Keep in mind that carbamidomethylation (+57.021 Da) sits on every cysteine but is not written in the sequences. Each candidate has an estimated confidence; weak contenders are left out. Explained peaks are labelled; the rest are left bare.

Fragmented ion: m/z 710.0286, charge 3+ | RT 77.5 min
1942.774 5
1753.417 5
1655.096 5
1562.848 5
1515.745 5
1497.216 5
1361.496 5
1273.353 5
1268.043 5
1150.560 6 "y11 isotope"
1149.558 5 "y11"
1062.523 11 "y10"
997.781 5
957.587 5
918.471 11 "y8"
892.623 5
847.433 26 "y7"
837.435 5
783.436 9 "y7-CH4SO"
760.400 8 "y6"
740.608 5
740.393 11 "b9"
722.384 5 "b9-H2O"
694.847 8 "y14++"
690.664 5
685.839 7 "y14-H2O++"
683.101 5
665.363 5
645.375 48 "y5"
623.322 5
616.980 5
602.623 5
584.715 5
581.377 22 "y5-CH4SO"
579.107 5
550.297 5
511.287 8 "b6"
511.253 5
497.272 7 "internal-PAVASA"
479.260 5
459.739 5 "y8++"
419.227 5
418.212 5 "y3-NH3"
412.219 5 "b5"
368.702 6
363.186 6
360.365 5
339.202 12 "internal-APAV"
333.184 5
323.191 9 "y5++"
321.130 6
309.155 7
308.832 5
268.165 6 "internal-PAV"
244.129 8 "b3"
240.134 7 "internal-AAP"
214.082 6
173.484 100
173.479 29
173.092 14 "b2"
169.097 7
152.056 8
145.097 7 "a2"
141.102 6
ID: TAAPAVASAPAASGSASDPLM[+15.9949]LR
Confidence: secure, 98%
Chemical formula: C89H150N26O32S
Precursor mass error: +0.4 ppm
Bonds covered: 11 of 22
Species: Chlamydomonas reinhardtii
Neutral mass: 2127.064 Da

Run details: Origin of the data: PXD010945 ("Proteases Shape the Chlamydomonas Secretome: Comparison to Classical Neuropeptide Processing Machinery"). The material is from Chlamydomonas reinhardtii. Peptides were produced with trypsin as the protease. The fragmentation method was HCD, and the measurements were made on Orbitrap Fusion.